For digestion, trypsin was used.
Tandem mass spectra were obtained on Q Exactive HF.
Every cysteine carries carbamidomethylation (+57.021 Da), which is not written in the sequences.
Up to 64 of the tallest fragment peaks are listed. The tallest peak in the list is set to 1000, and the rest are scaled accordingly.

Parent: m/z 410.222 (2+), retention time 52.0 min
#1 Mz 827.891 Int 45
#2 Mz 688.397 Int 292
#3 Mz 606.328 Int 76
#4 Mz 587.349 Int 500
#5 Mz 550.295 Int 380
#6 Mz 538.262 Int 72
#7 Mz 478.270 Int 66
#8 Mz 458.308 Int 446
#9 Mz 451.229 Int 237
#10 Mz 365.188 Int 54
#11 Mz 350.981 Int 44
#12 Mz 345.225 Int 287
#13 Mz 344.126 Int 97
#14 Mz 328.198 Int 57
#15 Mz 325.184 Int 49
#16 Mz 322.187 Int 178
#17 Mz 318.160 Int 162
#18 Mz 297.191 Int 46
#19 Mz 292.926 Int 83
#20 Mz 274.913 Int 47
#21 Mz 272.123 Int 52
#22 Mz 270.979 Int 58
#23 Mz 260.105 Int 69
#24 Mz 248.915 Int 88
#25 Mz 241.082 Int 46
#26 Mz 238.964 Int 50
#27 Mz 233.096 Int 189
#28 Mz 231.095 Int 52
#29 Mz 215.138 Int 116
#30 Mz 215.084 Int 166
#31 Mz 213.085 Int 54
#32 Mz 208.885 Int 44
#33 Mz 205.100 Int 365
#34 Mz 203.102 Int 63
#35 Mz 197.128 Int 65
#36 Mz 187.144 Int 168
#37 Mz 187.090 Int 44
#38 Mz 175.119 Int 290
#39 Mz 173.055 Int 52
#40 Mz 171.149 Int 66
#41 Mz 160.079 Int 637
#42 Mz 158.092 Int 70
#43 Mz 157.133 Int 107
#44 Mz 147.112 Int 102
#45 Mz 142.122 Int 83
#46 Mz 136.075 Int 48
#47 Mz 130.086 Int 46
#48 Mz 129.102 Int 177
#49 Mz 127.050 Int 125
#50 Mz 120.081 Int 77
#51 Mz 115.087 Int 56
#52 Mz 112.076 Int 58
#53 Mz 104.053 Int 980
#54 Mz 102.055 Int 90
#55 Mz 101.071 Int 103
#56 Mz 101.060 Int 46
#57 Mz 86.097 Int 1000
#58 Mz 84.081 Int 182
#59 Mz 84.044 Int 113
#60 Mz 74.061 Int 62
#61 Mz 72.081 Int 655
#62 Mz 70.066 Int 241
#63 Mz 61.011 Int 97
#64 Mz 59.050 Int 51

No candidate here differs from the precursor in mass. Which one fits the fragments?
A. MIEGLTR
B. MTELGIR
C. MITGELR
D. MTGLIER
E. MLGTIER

B
The b and y ion matches total 2 for A, 6 for B, 2 for C, 4 for D and 2 for E.

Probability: 0.99
Labelled peaks: imm. T at 74.061 | imm. E-H2O at 84.044 | imm. L/I at 86.097 | imm. E at 102.055 | imm. M at 104.053 | y1-NH3 at 158.092 | y1 at 175.119 | TE-CO internal at 203.102 | a2 at 205.100 | TE-H2O internal at 213.085 | b2-H2O at 215.084 | TE internal at 231.095 | b2 at 233.096 | y3-NH3 at 328.198 | b3-H2O at 344.126 | y3 at 345.225 | y4 at 458.308 | y5 at 587.349 | y6 at 688.397